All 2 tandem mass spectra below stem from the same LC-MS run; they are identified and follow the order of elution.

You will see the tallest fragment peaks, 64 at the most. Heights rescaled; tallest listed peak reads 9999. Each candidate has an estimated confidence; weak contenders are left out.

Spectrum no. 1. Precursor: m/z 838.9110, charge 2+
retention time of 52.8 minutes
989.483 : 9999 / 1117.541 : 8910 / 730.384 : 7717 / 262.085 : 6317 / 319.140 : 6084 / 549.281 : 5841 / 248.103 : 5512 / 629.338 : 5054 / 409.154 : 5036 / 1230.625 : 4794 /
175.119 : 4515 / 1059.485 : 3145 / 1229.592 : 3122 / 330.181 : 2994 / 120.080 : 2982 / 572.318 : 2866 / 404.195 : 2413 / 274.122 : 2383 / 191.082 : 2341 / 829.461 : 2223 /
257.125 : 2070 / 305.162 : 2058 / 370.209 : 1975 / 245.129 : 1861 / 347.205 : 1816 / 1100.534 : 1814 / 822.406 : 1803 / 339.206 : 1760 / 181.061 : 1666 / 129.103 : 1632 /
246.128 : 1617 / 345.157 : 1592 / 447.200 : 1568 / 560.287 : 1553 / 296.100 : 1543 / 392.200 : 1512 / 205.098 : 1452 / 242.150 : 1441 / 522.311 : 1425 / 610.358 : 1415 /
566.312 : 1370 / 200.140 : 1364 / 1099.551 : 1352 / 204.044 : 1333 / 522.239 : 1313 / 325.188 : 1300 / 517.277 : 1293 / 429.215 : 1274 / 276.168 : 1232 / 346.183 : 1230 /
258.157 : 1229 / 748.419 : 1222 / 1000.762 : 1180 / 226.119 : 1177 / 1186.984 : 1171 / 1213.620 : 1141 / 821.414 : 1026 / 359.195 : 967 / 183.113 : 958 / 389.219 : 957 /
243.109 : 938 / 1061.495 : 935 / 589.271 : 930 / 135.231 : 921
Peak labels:
y1 +R 175.119
y2 +T 276.168
y3 +A 347.205
y5 +PQ 572.318
y6 +G 629.338
y7 +T 730.384
y8 +V 829.461
y9 +C[Carbamidomethyl] 989.483
y10 +Q 1117.541
y11 +L 1230.625
b1 +[Carbamyl]-F 191.082
b2 +G 248.103
b3 +A 319.140
b4 +Q 447.200
b5 +L 560.287
y2-H2O 258.157
y3-NH3 330.181
y10-H2O 1099.551
y10-NH3 1100.534
y11-NH3 1213.620
internal PQ 226.119
internal QL 242.150
internal GAQ 257.125
internal QLQ 370.209
imm F 120.080
Peptide: [Carbamyl]-FGAQLQC[Carbamidomethyl]VTGPQATR
Estimated probability: 0.99
Calculated mass: 1675.8100 Da | Order taken from the database: P11-Q12

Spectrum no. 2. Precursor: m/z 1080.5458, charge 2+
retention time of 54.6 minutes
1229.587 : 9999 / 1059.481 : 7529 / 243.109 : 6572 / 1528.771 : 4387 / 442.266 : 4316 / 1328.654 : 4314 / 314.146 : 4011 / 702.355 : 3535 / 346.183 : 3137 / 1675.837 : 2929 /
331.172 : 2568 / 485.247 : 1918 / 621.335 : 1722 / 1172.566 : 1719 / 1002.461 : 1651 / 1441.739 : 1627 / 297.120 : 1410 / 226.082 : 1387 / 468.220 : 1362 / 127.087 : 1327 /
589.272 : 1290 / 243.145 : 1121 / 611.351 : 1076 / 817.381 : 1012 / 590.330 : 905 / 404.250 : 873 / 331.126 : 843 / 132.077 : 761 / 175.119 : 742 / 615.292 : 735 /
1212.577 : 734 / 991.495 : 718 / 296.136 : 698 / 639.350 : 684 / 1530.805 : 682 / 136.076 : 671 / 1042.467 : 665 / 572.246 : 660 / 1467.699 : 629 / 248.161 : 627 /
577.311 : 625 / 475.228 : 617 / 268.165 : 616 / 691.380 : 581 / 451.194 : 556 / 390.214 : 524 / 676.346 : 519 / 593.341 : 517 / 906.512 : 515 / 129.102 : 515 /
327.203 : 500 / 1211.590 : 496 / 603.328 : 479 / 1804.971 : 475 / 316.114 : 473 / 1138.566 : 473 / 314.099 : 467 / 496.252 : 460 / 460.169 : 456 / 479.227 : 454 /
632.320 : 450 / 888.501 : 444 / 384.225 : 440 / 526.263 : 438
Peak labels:
y1 +R 175.119
y3 +GN 346.183
y4 +E 475.228
y5 +N 589.272
y6 +L 702.355
y7 +D 817.381
y9 +GQ 1002.461
y10 +G 1059.481
y11 +I 1172.566
y12 +G 1229.587
y12++ 615.292
y13 +V 1328.654
y14 +L 1441.739
y15 +S 1528.771
y16 +F 1675.837
b2 +NQ 243.109
b3 +A 314.146
b4 +K[Carbamyl] 485.247
b5 +F 632.320
y5-NH3 572.246
b2-NH3 226.082
b3-H2O 296.136
b3-NH3 297.120
b4-NH3 468.220
internal AK[Carbamyl] 243.145
internal VGIG 327.203
internal AK[Carbamyl]F 390.214
Peptide: NQAK[Carbamyl]FSLVGIGGQDLNEGNR
Estimated probability: 0.99
Calculated mass: 2159.0719 Da | Order taken from the database: N1-Q2, G12-Q13, G18-N19

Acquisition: Sample: Homo sapiens. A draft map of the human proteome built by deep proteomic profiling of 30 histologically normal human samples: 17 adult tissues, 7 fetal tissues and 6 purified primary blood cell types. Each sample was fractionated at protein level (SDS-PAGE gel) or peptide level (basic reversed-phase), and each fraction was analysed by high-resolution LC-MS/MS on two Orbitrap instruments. The peptides result from digestion with trypsin. Dissociation method: HCD.